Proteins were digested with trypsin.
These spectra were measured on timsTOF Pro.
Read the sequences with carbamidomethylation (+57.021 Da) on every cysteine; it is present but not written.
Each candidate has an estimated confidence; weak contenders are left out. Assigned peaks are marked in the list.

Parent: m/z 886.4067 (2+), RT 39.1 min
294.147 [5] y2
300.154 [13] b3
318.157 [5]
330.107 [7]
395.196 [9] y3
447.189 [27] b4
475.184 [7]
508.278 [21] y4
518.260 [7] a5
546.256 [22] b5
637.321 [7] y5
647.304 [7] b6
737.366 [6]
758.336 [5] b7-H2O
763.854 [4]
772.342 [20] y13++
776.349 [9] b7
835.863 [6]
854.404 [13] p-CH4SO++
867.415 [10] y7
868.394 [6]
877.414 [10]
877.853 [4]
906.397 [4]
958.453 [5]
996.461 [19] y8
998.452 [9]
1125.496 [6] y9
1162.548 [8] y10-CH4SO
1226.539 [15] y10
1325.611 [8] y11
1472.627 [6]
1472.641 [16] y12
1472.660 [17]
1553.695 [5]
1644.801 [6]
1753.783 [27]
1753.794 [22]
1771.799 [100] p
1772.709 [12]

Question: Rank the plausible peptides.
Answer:
1. VEAM[+15.9949]VTEEETEITM[+15.9949]K (confident)

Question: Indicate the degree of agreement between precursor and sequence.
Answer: Against the calculated m/z of 886.4024, the error is +4.8 ppm.

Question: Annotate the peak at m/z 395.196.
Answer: The ion at m/z 395.196 is y3, corresponding to the last 3 residues (TMK), charge 1+.

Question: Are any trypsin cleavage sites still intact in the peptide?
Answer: Zero.